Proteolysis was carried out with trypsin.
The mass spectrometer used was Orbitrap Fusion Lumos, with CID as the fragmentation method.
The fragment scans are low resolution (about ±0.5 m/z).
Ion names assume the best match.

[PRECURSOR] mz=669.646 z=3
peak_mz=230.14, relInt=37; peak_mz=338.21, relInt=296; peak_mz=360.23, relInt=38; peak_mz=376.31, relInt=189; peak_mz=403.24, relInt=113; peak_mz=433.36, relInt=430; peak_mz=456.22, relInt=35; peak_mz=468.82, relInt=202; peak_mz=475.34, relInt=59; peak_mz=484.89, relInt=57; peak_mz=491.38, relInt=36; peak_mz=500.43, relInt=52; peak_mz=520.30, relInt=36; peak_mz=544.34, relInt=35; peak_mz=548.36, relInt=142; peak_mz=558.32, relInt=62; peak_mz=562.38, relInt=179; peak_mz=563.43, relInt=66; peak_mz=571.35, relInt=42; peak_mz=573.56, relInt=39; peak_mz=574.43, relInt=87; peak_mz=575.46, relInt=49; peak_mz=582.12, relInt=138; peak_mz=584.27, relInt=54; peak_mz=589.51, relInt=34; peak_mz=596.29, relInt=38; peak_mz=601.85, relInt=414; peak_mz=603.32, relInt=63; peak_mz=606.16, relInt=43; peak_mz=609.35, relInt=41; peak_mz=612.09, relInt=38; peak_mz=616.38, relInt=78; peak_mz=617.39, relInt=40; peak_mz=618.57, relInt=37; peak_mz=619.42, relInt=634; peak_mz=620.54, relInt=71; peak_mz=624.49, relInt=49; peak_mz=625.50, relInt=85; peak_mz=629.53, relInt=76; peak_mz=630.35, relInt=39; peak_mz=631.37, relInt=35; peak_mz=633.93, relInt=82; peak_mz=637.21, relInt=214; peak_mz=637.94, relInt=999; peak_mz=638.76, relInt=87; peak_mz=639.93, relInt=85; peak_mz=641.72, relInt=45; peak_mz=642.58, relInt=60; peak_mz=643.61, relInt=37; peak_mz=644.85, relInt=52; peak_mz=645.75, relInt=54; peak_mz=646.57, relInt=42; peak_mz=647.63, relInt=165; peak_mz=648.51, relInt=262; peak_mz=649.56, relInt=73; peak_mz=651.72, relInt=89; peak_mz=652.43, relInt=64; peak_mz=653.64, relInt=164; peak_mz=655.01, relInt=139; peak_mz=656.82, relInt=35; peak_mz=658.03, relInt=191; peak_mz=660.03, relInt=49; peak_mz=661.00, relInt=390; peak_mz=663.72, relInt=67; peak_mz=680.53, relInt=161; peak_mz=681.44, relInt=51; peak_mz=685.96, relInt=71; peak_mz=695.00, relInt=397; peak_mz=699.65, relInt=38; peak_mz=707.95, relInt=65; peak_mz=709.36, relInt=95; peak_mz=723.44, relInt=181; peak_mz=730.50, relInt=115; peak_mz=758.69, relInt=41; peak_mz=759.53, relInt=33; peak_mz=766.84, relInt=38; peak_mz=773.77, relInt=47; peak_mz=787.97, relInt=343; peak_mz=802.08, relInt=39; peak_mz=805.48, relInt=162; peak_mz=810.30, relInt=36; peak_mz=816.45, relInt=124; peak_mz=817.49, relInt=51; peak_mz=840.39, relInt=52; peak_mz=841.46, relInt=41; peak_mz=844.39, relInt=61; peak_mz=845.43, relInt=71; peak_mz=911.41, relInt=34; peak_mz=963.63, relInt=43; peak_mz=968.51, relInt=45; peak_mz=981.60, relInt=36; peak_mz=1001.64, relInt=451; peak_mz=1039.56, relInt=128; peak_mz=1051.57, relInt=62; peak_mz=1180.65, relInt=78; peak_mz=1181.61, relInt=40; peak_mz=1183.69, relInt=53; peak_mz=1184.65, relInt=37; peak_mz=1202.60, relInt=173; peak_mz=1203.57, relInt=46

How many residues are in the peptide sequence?
Length: 15 residues.

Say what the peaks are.
376.31 y(1), 403.24 y(5)^2, 433.36 y(2), 456.22 b(8)^2, 520.30 b(9)^2, 544.34 y(3)-H2O, 562.38 y(3), 563.43 y(3) isotope, 601.85 b(10)^2, 619.42 y(4), 620.54 y(4) isotope, 695.00 b(11)^2, 723.44 b(12)^2, 787.97 b(13)^2, 805.48 y(5), 816.45 b(14)^2, 840.39 b(7), 911.41 b(8), 968.51 y(6), 1039.56 b(9), 1202.60 b(10), 1203.57 b(10) isotope

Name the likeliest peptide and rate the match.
{"HGDQEIC[+57.0215]AQYWGEGK[+229.1629]": "99%"}

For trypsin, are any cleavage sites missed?
None present.

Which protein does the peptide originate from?
Receptor-type tyrosine-protein phosphatase C (PTPRC, P08575), residues 1066 to 1080.

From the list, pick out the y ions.
y1, y2, y3, y4, y5 and y6.

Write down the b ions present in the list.
b7, b8, b9, b10, b11, b12, b13 and b14.